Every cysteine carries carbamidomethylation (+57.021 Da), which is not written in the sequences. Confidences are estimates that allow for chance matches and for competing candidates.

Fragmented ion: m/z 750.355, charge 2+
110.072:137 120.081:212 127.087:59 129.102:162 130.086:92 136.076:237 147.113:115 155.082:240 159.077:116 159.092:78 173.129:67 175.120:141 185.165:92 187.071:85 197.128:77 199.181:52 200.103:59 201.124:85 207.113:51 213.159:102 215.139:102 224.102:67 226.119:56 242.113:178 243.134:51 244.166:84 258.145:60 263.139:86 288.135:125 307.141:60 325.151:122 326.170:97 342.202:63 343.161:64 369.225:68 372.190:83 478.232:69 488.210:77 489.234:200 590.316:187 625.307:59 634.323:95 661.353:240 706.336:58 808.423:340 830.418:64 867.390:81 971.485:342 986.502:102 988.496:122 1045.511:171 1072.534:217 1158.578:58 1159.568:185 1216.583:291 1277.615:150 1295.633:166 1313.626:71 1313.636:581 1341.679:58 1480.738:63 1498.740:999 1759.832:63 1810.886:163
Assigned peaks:
y12+ 1313.636
y8+ 971.485
y7+ 808.423
y11+ 1216.583
y6+ 661.353
immonium Y 136.076
y9+ 1072.534
immonium F 120.081
y5+ 590.316
y10+ 1159.568
PGS internal 242.113
y12-H2O+ 1295.633
y1-H2O+ 129.102
a2+ 159.077
y1+ 147.113
y1-NH3+ 130.086
b2+ 187.071
y3-H2O+ 372.190
PGS-H2O internal 224.102
PGST internal 343.161
y2-NH3+ 258.145
APG internal 226.119
Top candidate: DAPGSTYFASLS(fo)QK
Match confidence: likely, 65%
Competing matches: DAPGSTYFAS(fo)LSQK - unlikely, 25%
The site of the modification is ambiguous.
Source protein: Band 7 domain-containing protein (SMACR_07504, A0A8S8ZGI3)

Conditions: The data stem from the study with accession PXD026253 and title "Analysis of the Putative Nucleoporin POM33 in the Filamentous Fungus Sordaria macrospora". The sample material stems from Sordaria macrospora. Conditions of this sample: material: mycelium; medium: biomalt maize medium (BMM), liquid; time: 3 days growth; extract: anti-TagRFP-T pulldown, in-gel tryptic digest. The proteins were cleaved with trypsin. Instrument of acquisition: Q Exactive HF. Fragment peaks have been charge-reduced to 1+ wherever their charge could be determined.